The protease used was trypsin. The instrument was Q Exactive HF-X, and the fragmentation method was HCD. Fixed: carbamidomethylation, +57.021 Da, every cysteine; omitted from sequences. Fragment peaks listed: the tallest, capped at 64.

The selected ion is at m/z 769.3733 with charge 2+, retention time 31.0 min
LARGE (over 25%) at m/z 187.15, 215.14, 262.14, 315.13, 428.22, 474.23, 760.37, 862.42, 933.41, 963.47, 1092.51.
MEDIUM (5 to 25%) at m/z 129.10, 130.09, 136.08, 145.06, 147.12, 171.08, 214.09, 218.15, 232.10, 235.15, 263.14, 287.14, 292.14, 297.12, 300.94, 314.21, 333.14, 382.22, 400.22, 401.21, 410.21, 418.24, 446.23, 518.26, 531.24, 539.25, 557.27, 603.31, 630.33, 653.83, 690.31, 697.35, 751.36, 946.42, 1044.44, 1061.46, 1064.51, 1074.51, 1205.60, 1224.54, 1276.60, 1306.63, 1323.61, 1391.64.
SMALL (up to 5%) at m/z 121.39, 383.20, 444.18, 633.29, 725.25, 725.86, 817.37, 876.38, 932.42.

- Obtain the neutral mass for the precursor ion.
  The expression (m/z − 1.00728) × 2 evaluates to 1536.732 Da.

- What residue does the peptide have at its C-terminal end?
  K (lysine).

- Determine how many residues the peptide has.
  The peptide is 14 residues long.

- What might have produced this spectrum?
  SGSTIETTMRPDDK
Assignment confidence: firm

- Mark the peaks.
  y1-H2O	129.10
y1-NH3	130.09
b2	145.06
y1	147.12
int(TI-CO)	187.15
b3-H2O	214.09
int(TI)	215.14
b3	232.10
y2	262.14
b4-H2O	315.13
b4	333.14
a5	418.24
b5-H2O	428.22
b5	446.23
y4	474.23
b6-H2O	557.27
y10^2	603.31
y5	630.33
y11^2	653.83
y12^2	697.35
y13^2	725.86
prec-H2O^2	760.37
y7	862.42
y8	963.47
b10	1064.51
y9-H2O	1074.51
y9	1092.51
y10	1205.60
b12	1276.60
b13	1391.64

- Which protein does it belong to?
  Elongation factor P (efp, A0A1D2LCJ3, Brochothrix thermosphacta), residues 46 to 59.

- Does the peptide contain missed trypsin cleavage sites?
  No.

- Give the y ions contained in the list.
  y1, y2, y4, y5, y7, y8, y9, y10, y11, y12 and y13.